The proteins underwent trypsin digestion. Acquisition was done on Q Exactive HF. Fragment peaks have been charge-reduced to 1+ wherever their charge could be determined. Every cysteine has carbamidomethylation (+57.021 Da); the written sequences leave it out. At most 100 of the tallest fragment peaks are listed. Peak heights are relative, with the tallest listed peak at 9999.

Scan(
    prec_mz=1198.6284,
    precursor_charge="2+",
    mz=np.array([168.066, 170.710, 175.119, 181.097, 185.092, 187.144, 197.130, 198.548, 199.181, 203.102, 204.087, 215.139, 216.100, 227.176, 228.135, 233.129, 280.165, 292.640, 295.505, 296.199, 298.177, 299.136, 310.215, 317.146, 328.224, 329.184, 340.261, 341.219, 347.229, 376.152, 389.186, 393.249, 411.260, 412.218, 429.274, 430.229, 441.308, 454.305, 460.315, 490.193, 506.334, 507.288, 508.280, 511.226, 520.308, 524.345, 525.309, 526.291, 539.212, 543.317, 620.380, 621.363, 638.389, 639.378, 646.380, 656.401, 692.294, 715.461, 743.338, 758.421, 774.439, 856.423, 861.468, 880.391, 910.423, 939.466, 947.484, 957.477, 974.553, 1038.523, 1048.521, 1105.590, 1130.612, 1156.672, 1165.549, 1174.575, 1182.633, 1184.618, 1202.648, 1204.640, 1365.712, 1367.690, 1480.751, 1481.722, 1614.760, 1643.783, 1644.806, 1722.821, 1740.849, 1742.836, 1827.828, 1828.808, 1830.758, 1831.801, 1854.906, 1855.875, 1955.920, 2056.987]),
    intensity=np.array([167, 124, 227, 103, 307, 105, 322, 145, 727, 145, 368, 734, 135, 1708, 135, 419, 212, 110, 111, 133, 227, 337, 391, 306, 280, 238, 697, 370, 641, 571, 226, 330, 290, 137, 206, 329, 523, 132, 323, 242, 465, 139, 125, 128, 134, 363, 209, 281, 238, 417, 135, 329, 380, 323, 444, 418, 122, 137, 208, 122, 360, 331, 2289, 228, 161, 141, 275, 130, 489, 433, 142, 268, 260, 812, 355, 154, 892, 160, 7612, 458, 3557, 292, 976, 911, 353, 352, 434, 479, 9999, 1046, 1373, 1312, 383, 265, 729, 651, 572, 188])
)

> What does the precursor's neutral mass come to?
A neutral mass of 2395.242 Da follows from (m/z − 1.00728) × 2.

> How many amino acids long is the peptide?
Residue count: 21.

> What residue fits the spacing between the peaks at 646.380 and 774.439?
The gap equals 128.059 and corresponds to glutamine (Q), which has a residue mass of 128.059.

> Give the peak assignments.
1740.849: y15
1202.648: y11
1365.712: y12
861.468: y8
227.176: b2
1480.751: y13
215.139: int IT
1854.906: y16
199.181: a2
340.261: b3
347.229: y3
1955.920: y17
376.152: int PYD
441.308: b4
974.553: y9
1722.821: y15-H2O
646.380: y6
656.401: b6
310.215: int LIT-H2O
638.389: b6-H2O
524.345: b5-H2O
774.439: y7
1643.783: y14
299.136: int TTN-H2O
430.229: int ITTN
460.315: y4
639.378: b6-NH3
197.130: int IT-H2O
185.092: int TT-H2O
317.146: int TTN
328.224: int LIT
1105.590: y10
490.193: int NPYD
539.212: int PYDY
329.184: int ISQ
429.274: int LITT
2056.987: y18
1184.618: y11-H2O
203.102: int TT
216.100: int TN
187.144: int IT-CO

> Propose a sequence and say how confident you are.
LLITTNPYDYPMISQGEITVK (0.99)

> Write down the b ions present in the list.
b2, b3, b4 and b6.